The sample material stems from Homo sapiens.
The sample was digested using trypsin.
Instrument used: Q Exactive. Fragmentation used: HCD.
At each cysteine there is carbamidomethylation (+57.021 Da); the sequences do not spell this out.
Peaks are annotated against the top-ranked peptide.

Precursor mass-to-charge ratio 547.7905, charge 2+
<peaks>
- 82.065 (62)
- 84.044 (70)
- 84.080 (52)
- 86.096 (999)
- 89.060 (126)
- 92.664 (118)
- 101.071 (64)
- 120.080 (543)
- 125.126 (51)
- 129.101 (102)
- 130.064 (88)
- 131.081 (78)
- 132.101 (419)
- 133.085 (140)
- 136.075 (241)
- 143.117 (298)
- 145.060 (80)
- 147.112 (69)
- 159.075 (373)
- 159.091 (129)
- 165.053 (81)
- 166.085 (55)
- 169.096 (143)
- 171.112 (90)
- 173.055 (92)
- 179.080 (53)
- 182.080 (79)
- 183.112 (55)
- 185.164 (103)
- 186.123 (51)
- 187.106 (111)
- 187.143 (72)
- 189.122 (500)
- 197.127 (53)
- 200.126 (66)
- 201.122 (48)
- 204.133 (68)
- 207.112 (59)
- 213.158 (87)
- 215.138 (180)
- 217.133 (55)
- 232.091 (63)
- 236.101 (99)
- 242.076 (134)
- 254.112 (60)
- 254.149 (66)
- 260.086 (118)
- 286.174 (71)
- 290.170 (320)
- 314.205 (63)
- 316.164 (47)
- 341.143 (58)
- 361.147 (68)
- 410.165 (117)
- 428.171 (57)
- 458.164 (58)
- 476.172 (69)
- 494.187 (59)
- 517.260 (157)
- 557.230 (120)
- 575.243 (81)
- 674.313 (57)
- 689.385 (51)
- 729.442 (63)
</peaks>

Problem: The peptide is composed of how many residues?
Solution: Peptide length = 11 residues.

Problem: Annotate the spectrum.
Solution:
132.10: y1
189.12: y2
290.17: y3
173.06: b2
260.09: b3
494.19: b5
171.11: y2-H2O
242.08: b3-H2O
476.17: b5-H2O
575.24: b6-H2O
674.31: b7-H2O
145.06: a2
232.09: a3
131.08: TG-CO internal
159.08: TG internal
169.10: SV-H2O internal
185.16: VI-CO internal
187.11: SV internal
187.14: IT-CO internal
197.13: IT-H2O internal
213.16: VI internal
215.14: IT internal
286.17: SVV internal
314.21: VIT internal
86.10: immonium L/I
120.08: immonium F

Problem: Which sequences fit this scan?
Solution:
- DGSFSVVITGL: confident, 99%

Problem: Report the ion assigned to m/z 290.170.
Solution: The peak at m/z 290.170 is y3: the last 3 residues (TGL), charge 1+.

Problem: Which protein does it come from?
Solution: Polymeric immunoglobulin receptor (PIGR, P01833), residues 305 to 315.

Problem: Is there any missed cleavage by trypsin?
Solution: Count: 0.